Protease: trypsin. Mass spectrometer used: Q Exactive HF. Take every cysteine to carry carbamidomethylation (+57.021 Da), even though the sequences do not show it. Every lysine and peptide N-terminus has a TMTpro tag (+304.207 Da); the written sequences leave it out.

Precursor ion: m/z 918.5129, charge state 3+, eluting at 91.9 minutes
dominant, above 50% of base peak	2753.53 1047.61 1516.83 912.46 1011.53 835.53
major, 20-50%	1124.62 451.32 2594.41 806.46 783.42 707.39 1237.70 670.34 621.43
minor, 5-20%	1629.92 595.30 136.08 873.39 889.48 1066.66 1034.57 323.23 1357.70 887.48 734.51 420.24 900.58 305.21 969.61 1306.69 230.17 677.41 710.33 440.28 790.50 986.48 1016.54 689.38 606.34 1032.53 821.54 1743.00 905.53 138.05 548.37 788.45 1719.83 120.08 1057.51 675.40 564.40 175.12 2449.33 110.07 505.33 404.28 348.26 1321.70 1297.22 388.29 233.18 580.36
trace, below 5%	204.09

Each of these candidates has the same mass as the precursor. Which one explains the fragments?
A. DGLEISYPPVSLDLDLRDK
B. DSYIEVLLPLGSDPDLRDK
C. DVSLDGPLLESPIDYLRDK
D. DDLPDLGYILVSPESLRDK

DSYIEVLLPLGSDPDLRDK, candidate B.

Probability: 99%
Fragment ions:
y1 +K: 451.32
y4 +LRD: 835.53
y6 +PD: 1047.61
y9 +GSD: 1306.69
y11 +PL: 1516.83
y12 +L: 1629.92
y13 +L: 1743.00
b1 +D: 420.24
b3 +SY: 670.34
b4 +I: 783.42
b5 +E: 912.46
b6 +V: 1011.53
b7 +L: 1124.62
b8 +L: 1237.70
y12-18^2+: 806.46
prec: 2753.53
immonium Y: 136.08
cleaved tag: 305.21